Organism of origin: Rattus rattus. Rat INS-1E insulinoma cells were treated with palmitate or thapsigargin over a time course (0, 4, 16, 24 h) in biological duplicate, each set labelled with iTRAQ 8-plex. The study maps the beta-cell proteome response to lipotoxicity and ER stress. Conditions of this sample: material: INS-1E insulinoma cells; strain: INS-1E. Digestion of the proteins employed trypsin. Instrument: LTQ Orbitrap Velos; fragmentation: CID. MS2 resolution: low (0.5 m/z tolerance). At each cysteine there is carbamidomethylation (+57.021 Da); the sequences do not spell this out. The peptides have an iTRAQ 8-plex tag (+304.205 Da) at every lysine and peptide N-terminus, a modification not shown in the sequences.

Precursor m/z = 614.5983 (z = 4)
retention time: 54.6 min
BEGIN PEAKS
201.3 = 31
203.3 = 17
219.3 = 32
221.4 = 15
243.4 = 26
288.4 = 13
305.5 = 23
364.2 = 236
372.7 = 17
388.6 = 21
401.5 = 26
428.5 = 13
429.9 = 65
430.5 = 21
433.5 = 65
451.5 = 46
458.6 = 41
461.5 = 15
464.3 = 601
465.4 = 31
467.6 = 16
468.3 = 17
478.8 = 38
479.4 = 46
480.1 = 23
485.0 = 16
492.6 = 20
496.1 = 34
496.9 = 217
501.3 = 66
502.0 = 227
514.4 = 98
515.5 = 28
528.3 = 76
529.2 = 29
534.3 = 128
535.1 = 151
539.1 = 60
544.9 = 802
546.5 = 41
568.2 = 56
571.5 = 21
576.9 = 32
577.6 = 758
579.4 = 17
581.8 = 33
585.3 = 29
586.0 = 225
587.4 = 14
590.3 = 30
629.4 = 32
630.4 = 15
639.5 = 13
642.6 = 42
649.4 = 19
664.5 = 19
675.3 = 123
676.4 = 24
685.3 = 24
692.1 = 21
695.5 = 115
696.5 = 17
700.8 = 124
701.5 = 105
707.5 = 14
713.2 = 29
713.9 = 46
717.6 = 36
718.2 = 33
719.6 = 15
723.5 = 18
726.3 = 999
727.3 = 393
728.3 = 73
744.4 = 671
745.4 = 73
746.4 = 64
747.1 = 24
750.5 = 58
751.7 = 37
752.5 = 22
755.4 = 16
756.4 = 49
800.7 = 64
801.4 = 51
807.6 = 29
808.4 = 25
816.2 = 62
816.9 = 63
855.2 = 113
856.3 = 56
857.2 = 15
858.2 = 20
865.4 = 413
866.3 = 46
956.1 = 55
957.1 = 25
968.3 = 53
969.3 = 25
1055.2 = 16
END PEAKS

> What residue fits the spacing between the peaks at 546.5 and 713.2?
Subtraction gives 166.7, which matches the residue mass of serine (S) with phosphorylation (167.0).

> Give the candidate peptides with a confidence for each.
  QIS[Phospho]QDVKLEPDILLR | secure

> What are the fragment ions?
* 726.3 = y_6
* 744.4 = b_7^2
* 865.4 = b_9^2 or b_10-98^2
* 727.3 = y_6 M+1
* 364.2 = y_6^2
* 700.8 = y_9^2
* 675.3 = y_14^3
* 695.5 = b_7-98^2
* 855.2 = y_7
* 514.4 = y_4
* 750.5 = y_10^2
* 856.3 = y_7 M+1
* 546.5 = b_2
* 629.4 = y_5
* 713.2 = b_3
* 515.5 = y_4 M+1
* 685.3 = a_3
* 630.4 = y_5 M+1

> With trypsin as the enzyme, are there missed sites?
1, after K7.

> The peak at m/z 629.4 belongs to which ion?
The peak at m/z 629.4 is assigned to y_5, which represents the last 5 residues (DILLR), charge 1+.

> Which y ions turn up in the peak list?
y4, y5, y6, y7, y9, y10 and y14.

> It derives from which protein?
AMP deaminase 2 (Ampd2, Q02356, Rattus norvegicus), residues 111 to 125.